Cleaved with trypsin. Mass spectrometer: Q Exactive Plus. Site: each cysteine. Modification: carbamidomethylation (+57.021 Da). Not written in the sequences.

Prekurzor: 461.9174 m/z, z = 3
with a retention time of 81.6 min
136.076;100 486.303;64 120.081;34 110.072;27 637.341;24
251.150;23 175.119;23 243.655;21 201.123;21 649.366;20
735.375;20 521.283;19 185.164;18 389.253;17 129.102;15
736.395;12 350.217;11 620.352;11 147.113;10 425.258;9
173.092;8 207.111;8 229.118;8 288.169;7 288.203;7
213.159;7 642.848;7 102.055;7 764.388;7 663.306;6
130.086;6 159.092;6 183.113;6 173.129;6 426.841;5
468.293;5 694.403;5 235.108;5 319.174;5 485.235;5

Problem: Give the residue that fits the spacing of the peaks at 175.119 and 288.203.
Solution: Gap of 113.084 observed, consistent with residue mass 113.084 for leucine or isoleucine (L/I).

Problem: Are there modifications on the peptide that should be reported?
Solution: No.

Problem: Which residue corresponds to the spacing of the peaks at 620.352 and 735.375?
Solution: The two peaks differ by 115.023; this matches aspartate (D), residue mass 115.027.

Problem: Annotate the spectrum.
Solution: 110.072 imm(H); 136.076 imm(Y); 175.119 y1; 243.655 y4(2+); 251.150 b2; 288.203 y2; 350.217 b3; 389.253 y3; 468.293 y4-H2O; 486.303 y4; 521.283 b5; 620.352 b6; 649.366 y5; 735.375 b7; 764.388 y6

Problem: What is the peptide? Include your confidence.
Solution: LHVGNVDYPTIR
ID confidence: 99%

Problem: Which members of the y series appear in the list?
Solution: y1, y2, y3, y4, y5 and y6.

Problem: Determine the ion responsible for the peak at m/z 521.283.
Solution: m/z 521.283 is assigned as b5, that is, the first 5 residues (LHVGN), charge 1+.

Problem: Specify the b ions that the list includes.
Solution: b2, b3, b5, b6 and b7.